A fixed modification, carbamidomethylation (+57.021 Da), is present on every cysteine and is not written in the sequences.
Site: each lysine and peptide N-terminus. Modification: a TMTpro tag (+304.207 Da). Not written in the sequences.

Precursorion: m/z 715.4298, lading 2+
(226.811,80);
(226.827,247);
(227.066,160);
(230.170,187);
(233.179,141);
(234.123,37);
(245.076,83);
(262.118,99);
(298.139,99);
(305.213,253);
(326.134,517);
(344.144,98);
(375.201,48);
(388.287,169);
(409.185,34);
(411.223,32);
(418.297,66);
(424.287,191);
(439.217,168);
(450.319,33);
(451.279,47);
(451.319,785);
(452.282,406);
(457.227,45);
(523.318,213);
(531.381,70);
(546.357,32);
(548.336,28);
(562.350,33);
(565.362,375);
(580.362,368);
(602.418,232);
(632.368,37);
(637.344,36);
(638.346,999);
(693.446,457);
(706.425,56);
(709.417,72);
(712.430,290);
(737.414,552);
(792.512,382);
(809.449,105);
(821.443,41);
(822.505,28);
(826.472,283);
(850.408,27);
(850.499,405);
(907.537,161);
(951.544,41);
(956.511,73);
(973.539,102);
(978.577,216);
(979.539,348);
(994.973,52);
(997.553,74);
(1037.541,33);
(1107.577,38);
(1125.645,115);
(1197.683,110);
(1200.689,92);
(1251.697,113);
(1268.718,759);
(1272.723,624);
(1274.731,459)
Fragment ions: 638.346: b3 | 451.319: y1 | 737.414: b4 | 693.446: y3 | 452.282: b1 | 850.499: b5 | 792.512: y4 | 580.362: y2 | 979.539: b6 | 305.213: whole tag | 978.577: y6 | 523.318: b2 | 424.287: a1 | 907.537: y5 | 709.417: a4 | 706.425: precursor-H2O²⁺ | 457.227: internal-DVLE | 951.544: a6 | 562.350: y2-H2O | 822.505: a5
Rank 1: FADVLEK
ID confidence: very high, 99%
Mods: only the fixed ones; Calculated monoisotopic mass: 1428.8474 Da; Share of listed intensity explained: 48%; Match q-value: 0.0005; Stretches of unproven order: none

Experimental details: Protease: trypsin. The spectra were recorded on Orbitrap Fusion Lumos.